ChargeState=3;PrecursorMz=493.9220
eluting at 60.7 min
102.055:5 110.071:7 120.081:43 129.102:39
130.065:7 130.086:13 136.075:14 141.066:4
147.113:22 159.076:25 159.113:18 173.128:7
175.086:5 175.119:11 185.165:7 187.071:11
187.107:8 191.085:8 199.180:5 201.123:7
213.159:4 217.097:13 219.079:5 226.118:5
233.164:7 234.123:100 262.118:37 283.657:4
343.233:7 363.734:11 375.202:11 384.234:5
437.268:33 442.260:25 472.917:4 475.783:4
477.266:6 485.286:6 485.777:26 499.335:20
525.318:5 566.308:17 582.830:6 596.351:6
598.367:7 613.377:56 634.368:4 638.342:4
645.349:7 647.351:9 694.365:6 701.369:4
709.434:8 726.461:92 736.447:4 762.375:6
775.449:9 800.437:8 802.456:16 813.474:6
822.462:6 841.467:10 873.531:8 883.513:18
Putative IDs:
#1 DAEDVKKQPFFR	strong, 90%
PTMs: none | Intensity explained: 17% | Bonds covered: 8 of 11 | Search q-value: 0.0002 | Order not shown by the fragments: D1-A2, P9-F11
Assigned peaks:
- y1, 175.119
- y4, 566.308
- y4^2+, 283.657
- y5, 694.365
- y6, 822.462
- y7^2+, 475.783
- y8^2+, 525.318
- y9^2+, 582.830
- y10^2+, 647.351
- b2, 187.071
- y10-18^2+, 638.342
- a2, 159.076
- imm E, 102.055
- imm F, 120.081

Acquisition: Species listed for the study: Homo sapiens and Mus musculus. Protease used: trypsin. The peptides were measured on Q Exactive.